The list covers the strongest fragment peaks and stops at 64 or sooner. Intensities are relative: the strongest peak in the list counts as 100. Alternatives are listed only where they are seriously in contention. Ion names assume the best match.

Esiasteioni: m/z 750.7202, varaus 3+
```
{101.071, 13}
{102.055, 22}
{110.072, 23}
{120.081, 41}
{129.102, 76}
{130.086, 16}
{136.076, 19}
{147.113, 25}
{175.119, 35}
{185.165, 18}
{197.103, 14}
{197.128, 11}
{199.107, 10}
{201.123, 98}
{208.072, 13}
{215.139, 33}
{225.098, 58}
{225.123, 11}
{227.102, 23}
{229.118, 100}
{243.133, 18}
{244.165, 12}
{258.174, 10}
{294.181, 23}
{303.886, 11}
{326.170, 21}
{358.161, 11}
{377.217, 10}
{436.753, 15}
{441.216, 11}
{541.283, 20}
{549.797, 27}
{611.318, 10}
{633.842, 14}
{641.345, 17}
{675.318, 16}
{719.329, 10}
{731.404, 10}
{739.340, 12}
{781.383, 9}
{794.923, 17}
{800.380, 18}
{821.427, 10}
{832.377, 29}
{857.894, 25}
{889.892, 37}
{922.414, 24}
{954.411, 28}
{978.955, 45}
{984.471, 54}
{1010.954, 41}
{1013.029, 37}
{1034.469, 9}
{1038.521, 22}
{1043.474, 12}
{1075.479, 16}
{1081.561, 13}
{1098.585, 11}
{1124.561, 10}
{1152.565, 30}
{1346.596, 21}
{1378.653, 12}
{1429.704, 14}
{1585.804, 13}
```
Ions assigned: 102.055: immonium E, 175.119: y1, 258.174: y4^2+, 436.753: y7^2+, 541.283: y9-NH3^2+, 549.797: y9^2+, 633.842: y11^2+, 719.329: b7, 794.923: y15^2+, 984.471: b10, 1038.521: b20^2+, 1081.561: y9-NH3, 1098.585: y9, 1124.561: a12, 1152.565: b12, 1378.653: b14
Best match: C(pyrocam)PAPPRGPPAPAPEVEELARR, probability 35% or another sequence or form, probability 65%

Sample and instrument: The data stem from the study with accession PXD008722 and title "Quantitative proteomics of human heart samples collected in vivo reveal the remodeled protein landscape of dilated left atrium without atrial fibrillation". Material from Homo sapiens was analysed. The sample: material: right atrium biopsy; clinical group: mitral valve regurgitation; fraction: 10. Proteins were cut into peptides with trypsin. Tandem mass spectra were obtained on Q Exactive by means of HCD fragmentation.